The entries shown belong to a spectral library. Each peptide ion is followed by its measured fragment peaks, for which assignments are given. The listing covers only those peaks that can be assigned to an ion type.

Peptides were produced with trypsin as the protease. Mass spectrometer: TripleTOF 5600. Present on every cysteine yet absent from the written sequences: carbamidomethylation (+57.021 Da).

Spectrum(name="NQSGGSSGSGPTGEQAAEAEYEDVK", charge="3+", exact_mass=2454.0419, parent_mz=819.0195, mz=[147.112, 199.109, 226.082, 243.113, 246.179, 330.142, 343.165, 361.203, 490.250, 531.219, 600.242, 626.797, 653.319, 762.287, 782.363, 801.312, 853.390, 964.425, 982.427, 1017.437, 1053.473, 1074.449, 1124.506, 1185.465, 1203.464, 1235.519, 1252.581, 1331.556, 1381.630, 1402.578, 1438.645, 1473.629], rel=[1215, 607, 1821, 2834, 1821, 1725, 810, 1821, 2214, 1821, 1012, 1012, 3352, 1631, 5273, 2098, 7983, 1012, 7964, 2289, 10000, 810, 6895, 1063, 2644, 810, 3250, 1012, 607, 3240, 1215, 1821], label=["y1", "internal PT", "b2-NH3", "b2", "y2", "b3", "internal SGPT", "y3", "y4", "b6", "b7-H2O", "y11++", "y5", "b9", "y6", "b10-H2O", "y7", "y8-H2O", "y8", "b12", "y9", "b13", "y10", "b14-H2O", "b14", "y11-NH3", "y11", "b15", "y12", "b16", "y13", "b17"])
Certainty: confident

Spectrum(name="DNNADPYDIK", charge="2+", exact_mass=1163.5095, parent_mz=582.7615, mz=[230.077, 260.202, 327.096, 344.122, 375.224, 376.148, 415.163, 489.232, 530.185, 574.246, 635.341, 750.370, 773.267, 821.405, 918.430, 935.445], rel=[1224, 1381, 1436, 1490, 1602, 5029, 663, 718, 562, 884, 10000, 3975, 552, 2817, 497, 4053], label=["b2", "y2", "b3-NH3", "b3", "y3", "internal DPY", "b4", "internal PYDI", "b5", "precursor-NH3++", "y5", "y6", "b7-NH3", "y7", "y8-NH3", "y8"])
Certainty: confident

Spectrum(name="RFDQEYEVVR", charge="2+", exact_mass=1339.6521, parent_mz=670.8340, mz=[120.083, 175.120, 402.173, 419.197, 659.281, 661.835, 662.312, 676.318, 822.329, 922.457, 951.397, 968.398, 1020.459, 1037.474, 1067.480, 1166.538, 1184.559], rel=[2297, 7401, 6171, 4086, 2552, 3065, 7658, 3318, 2297, 7420, 7401, 10000, 1787, 2297, 4639, 3829, 3558], label=["imm(F)", "y1", "b3-NH3", "b3", "b5-NH3", "precursor-H2O++", "precursor-NH3++", "b5", "b6-NH3", "y7", "b7-NH3", "b7", "y8-NH3", "y8", "b8", "b9", "y9"])
Certainty: confident

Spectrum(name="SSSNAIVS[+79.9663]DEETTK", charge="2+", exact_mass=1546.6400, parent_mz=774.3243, mz=[129.101, 147.074, 147.113, 248.156, 349.209, 358.133, 429.170, 430.162, 447.184, 478.251, 542.258, 543.249, 560.275, 589.281, 607.297, 659.326, 765.315, 765.803, 791.348, 843.380, 889.323, 890.413, 972.421, 988.397, 1003.498, 1074.523, 1101.492, 1172.528, 1188.589, 1286.542, 1373.579], rel=[613, 613, 433, 505, 1624, 505, 722, 1299, 2208, 1119, 505, 945, 1081, 541, 703, 861, 511, 693, 1414, 325, 3208, 10000, 325, 1786, 3789, 1191, 2084, 685, 325, 325, 325], label=["y1-H2O", "a2", "y1", "y2", "y3", "b4-H2O", "b5-H2O", "b5-NH3", "b5", "y4", "b6-H2O", "b6-NH3", "b6", "y5-H2O", "y5", "b7", "precursor-H2O++", "precursor-NH3++", "y7-H3PO4", "b9-H3PO4", "y7", "y8-H3PO4", "b10-H3PO4", "y8", "y9-H3PO4", "y10-H3PO4", "y9", "y10", "y11-H3PO4", "y11", "y12"])
Certainty: confident

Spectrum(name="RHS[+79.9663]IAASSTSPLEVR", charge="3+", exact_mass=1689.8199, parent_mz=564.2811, mz=[175.119, 238.639, 274.188, 277.141, 294.170, 323.152, 340.185, 363.191, 393.180, 402.183, 403.228, 476.271, 487.214, 516.314, 530.735, 547.309, 596.346, 613.367, 618.343, 645.286, 700.397, 705.367, 716.324, 785.338, 801.443, 803.359, 872.372, 888.469, 975.515, 1046.553, 1060.467, 1690.823], rel=[1770, 980, 5342, 1313, 3072, 1531, 2070, 6856, 1328, 1306, 1743, 4405, 980, 2734, 1851, 3058, 878, 2097, 2434, 2612, 10000, 980, 2091, 1039, 4330, 762, 766, 2451, 1892, 762, 686, 3732], label=["y1", "b4-H3PO4++", "y2", "b2-NH3", "b2", "b5++", "internal PLE", "b3-H3PO4", "b7-H2O++", "b7++", "y3", "b4-H3PO4", "b9-H2O++", "y4", "b10-H2O++", "b5-H3PO4", "y5-NH3", "y5", "b6-H3PO4", "b5", "y6", "b7-H3PO4", "b6", "b7-H2O", "y7", "b7", "b8-H2O", "y8", "y9", "y10", "b10-H2O", "precursor"])
Certainty: confident

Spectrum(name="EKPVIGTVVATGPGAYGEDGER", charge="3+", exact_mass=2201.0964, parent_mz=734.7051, mz=[155.081, 175.119, 226.120, 240.132, 344.150, 357.213, 361.182, 476.209, 549.336, 554.244, 567.361, 568.311, 662.271, 689.382, 707.396, 728.713, 729.030, 770.930, 806.481, 824.489, 825.336, 896.382, 953.396, 1032.453, 1033.410, 1050.453, 1095.660, 1107.475, 1208.518, 1279.535, 1377.756, 1378.646, 1944.974, 2202.112], rel=[459, 465, 459, 1614, 459, 883, 3039, 989, 1117, 636, 565, 466, 4686, 459, 636, 883, 961, 565, 671, 1631, 3929, 1469, 1961, 424, 459, 10000, 318, 3221, 2000, 1024, 212, 244, 460, 5206], label=["internal GP", "y1", "internal PGA", "b2-H2O", "y3-NH3", "internal GTVV", "y3", "y4", "b5-H2O", "y11++", "b5", "b12-NH3++", "y6", "b15++", "b7-H2O", "precursor-H2O+++", "precursor-NH3+++", "b16++", "b8-H2O", "b8", "y7", "y8", "y9", "y10-H2O", "y10-NH3", "y10", "b11", "y11", "y12", "y13", "b15", "y14", "y20", "precursor"])
Certainty: confident